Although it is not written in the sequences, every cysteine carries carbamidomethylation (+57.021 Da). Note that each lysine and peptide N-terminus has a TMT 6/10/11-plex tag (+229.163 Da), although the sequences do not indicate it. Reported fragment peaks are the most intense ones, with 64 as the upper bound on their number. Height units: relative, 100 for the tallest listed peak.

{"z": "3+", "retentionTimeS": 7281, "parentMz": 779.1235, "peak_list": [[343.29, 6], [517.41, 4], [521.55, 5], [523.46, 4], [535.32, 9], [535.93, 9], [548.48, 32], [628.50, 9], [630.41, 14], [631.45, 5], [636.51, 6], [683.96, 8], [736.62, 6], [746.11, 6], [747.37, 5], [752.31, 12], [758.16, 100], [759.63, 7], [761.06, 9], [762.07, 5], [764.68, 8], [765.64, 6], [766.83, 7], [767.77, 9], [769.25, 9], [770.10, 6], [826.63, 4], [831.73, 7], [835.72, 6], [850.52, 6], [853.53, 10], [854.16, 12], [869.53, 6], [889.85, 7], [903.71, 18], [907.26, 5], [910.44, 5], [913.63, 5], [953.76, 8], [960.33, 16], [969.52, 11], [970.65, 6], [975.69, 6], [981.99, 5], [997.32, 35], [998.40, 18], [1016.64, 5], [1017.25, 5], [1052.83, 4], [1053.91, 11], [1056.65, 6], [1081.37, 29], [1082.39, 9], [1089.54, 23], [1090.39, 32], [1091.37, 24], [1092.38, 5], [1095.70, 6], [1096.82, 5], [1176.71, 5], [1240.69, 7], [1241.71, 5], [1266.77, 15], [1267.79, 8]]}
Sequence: ISSLPVSRPISPSPSAILER
P(correct): 0.99
Alternatives: -
Elemental formula: C101[13C]4H180N27[15N]O31
Mass error: +0.5 ppm
Intensity explained: 31%
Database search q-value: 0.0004
Protein match: Sickle tail protein homolog (KIAA1217, Q5T5P2)
Taxon: Homo sapiens
Precursor neutral mass: 2334.349 Da
Order taken from the database: P5-V6, P9-I10, P12-A16
Fragment ions: {"y9": 969.52, "y10": 1056.65, "y12": 1266.77, "y16 2+": 853.53, "y18 2+": 953.76, "y19 2+": 997.32, "b1": 343.29, "b3": 517.41, "b4": 630.41, "b6": 826.63, "b7": 913.63, "b8 2+": 535.32, "b11 2+": 683.96, "b16 2+": 903.71, "b17 2+": 960.33, "b18 2+": 1016.64, "b19 2+": 1081.37, "b4 13C": 631.45, "y9 13C": 970.65, "y12 13C": 1267.79}

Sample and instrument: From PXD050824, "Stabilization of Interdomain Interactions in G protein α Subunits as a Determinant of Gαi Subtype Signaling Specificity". Organism(s): Homo sapiens. enzyme=trypsin. The instrument in this experiment was Orbitrap Fusion; ions were fragmented by CID. MS2 resolution: low (0.5 m/z tolerance).